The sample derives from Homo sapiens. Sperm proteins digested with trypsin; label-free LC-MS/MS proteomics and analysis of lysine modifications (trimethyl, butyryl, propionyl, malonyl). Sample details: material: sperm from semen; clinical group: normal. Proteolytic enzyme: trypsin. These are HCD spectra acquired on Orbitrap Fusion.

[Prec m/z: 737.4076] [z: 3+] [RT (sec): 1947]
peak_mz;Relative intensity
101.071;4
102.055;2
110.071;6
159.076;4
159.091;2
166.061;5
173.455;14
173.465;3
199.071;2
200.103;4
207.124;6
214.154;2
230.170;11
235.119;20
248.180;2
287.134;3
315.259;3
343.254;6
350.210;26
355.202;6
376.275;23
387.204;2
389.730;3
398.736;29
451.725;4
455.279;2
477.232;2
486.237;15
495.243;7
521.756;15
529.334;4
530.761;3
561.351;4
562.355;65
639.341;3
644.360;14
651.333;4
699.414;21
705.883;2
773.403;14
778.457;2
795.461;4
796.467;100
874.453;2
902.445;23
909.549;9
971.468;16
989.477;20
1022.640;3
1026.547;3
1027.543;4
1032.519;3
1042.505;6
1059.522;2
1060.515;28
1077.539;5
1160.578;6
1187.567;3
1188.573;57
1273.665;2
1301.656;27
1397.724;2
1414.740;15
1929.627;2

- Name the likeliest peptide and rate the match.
  [TMT6plex]-LWDEESAQLLPHWK[TMT6plex] (confidence 99%)

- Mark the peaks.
  376.28 y1, 562.36 y2, 699.41 y3, 350.21 y3++, 796.47 y4, 398.74 y4++, 909.55 y5, 455.28 y5++, 1022.64 y6, 343.25 b1, 529.33 b2, 644.36 b3, 773.40 b4, 902.45 b5, 989.48 b6, 1060.52 b7, 1188.57 b8, 1301.66 b9, 1414.74 b10, 778.46 y4-H2O, 971.47 b6-H2O, 1042.51 b7-H2O, 1397.72 b10-NH3, 315.26 a1, 874.45 a5, 1032.52 a7, 1160.58 a8, 1273.67 a9, 159.08 SA internal, 200.10 AQ internal, 207.12 PH-CO internal, 235.12 PH internal, 287.13 SAQ internal, 101.07 Q immonium, 102.06 E immonium, 110.07 H immonium, 159.09 W immonium, 230.17 intact tag

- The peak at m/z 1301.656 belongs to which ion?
  The peak at m/z 1301.656 belongs to b9, i.e. the first 9 residues (LWDEESAQL), charge 1+.